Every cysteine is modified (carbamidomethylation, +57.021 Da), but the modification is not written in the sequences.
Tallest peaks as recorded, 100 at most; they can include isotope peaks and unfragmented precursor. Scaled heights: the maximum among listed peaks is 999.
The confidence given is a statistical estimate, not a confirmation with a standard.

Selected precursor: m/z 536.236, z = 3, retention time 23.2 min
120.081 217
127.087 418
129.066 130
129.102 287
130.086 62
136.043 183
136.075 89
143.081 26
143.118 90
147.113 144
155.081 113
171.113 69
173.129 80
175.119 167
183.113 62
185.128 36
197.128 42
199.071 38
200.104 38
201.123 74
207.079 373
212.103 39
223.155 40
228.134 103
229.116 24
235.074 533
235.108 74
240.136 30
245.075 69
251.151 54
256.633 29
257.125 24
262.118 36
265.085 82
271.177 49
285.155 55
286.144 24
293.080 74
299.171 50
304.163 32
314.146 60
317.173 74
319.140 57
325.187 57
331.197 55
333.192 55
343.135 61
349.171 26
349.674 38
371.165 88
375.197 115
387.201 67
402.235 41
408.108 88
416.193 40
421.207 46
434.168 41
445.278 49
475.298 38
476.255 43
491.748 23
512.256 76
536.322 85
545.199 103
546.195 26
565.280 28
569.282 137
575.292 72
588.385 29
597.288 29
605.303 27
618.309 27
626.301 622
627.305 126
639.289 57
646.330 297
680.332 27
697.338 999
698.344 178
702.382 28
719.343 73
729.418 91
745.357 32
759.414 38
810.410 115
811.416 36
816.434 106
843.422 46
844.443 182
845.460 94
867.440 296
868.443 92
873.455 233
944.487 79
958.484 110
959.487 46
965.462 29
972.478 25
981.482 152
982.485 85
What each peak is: 175.12 y1 +R | 304.16 y2 +E | 375.20 y3 +A | 512.26 y4 +H | 256.63 y4^2 | 569.28 y5 +G | 626.30 y6 +G | 697.34 y7 +A | 349.17 y7^2 | 810.41 y8 +L | 867.44 y9 +G | 981.48 y10 +N | 235.07 b2 +AM(+31.99) | 207.08 a2 | 129.07 internal AG | 143.12 internal GL-CO | 171.11 internal GL | 185.13 internal LA | 245.08 internal ED | 262.12 internal FN | 265.09 internal M(+31.99)E-CO | 285.16 internal NGL | 293.08 internal M(+31.99)E | 299.17 internal GLAG | 319.14 internal FNG | 408.11 internal M(+31.99)ED | 434.17 internal DFNG | 120.08 Imm-F | 627.31 y6 isotope | 698.34 y7 isotope | 811.42 y8 isotope | 868.44 y9 isotope | 982.49 y10 isotope
Putative peptide: AM(+31.99)EDFNGLAGGHAER 0.90
PTMs: dioxidation on M2 | Elemental formula: C65H99N21O25S | Theoretical neutral mass: 1605.6842 Da | Matched intensity: 52% | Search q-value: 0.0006 | Taxon: Sordaria macrospora | Neutral mass: 1605.686 Da | Order not fixed by the main ion series: A1-M2, E3-F5

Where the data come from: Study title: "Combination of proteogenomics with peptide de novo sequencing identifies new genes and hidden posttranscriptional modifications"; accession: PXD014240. Source organism: Sordaria macrospora. Conditions of this sample: strain: R19027 (wild type); genotype: wild type; genome: PRJNA391581; material: mycelium; time: 7 days; medium: BMM liquid medium; method: trypsin digestion, pH 8. Digestion was done with trypsin.